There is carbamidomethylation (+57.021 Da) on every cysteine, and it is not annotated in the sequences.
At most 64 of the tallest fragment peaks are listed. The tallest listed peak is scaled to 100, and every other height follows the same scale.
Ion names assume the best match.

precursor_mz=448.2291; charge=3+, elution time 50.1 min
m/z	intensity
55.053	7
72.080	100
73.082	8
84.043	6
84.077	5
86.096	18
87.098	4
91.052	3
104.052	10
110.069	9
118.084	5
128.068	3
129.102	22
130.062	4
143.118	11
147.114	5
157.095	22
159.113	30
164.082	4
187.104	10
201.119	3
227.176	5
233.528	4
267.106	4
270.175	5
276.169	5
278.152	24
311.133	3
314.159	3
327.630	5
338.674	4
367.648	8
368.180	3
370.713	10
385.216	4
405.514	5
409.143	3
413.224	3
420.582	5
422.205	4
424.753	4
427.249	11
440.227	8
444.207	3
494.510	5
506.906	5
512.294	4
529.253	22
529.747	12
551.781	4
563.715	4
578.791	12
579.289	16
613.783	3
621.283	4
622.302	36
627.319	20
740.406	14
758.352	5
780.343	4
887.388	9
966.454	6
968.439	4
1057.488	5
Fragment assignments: y1 (147.114) | y2 (278.152) | y5 (621.283) | y6 (758.352) | y7 (887.388) | y7++ (444.207) | y9 (1057.488) | y9++ (529.253) | y10++ (578.791) | y11++ (622.302) | y1-H2O (129.102) | y11-NH3++ (613.783) | a2 (159.113) | immonium V (72.080) | immonium L/I (86.096) | immonium M (104.052) | immonium H (110.069) | immonium V isotope (73.082) | immonium L/I isotope (87.098) | y10++ isotope (579.289)
Sequence: VSVGIEHIDDMK
Certainty: 0.99
Modified residues: none | Molecular formula: C57H95N15O20S | Share of listed intensity explained: 56% | Bond coverage: 8 of 11 | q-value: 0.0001 | Species: Haloferax mediterranei | Order not shown by the fragments: G4-I5, I8-D10

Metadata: The sample was sourced from Haloferax mediterranei ATCC 33500. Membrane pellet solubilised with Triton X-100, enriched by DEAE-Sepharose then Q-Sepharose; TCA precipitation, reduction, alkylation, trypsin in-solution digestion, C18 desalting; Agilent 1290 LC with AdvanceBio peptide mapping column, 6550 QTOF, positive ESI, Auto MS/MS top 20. Experimental condition: strain: R-4 (ATCC 33500); material: membrane fraction (detergent micelles); genotype: wild type; treatment: anaerobic with 50 mM nitrate (denitrifying); time: 6 days anaerobic incubation; medium: 20% salt water with 0.5% yeast extract; extract: Triton X-100 solubilised membrane proteins; method: reversed-phase peptide LC, positive ESI QTOF, Auto MS/MS. The protein sample was treated with trypsin for digestion. The spectra were recorded with CID fragmentation.